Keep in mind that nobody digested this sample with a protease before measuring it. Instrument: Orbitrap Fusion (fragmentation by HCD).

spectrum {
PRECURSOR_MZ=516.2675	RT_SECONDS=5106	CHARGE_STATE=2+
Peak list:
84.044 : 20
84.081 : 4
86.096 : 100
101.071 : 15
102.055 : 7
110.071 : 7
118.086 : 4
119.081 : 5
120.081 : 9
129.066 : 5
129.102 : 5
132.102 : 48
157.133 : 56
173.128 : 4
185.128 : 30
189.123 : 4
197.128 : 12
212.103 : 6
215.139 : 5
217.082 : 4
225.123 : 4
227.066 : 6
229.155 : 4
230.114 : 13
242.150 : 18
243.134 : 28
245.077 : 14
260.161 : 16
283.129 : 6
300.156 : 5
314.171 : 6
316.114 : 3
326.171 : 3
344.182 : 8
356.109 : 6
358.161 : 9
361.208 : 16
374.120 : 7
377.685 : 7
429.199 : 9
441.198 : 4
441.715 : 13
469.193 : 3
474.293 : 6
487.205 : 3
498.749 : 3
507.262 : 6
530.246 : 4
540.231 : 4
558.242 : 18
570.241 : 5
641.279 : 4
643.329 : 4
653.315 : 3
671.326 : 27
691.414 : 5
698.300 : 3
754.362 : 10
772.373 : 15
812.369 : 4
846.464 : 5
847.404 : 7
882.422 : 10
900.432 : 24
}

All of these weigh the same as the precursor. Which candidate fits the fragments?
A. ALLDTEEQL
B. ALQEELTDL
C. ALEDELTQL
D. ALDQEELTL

Candidate C.

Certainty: 0.99
Fragment annotation: 84.044 -> immonium E-H2O, 86.096 -> immonium L/I, 101.071 -> immonium Q, 102.055 -> immonium E, 132.102 -> y1, 157.133 -> a2, 185.128 -> b2, 197.128 -> int LT-H2O, 212.103 -> int TQ-H2O, 215.139 -> int LT, 217.082 -> int ED-CO, 227.066 -> int ED-H2O, 230.114 -> int TQ, 242.150 -> y2-H2O, 243.134 -> y2-NH3, 245.077 -> int ED, 260.161 -> y2, 314.171 -> b3, 344.182 -> y3-NH3, 356.109 -> int EDE-H2O, 358.161 -> int LED, 361.208 -> y3, 374.120 -> int EDE, 429.199 -> b4, 474.293 -> y4, 487.205 -> int LEDE, 507.262 -> precursor-H2O^2+, 530.246 -> a5, 540.231 -> b5-H2O, 558.242 -> b5, 643.329 -> a6, 653.315 -> b6-H2O, 671.326 -> b6, 754.362 -> b7-H2O, 772.373 -> b7, 847.404 -> y7, 882.422 -> b8-H2O, 900.432 -> b8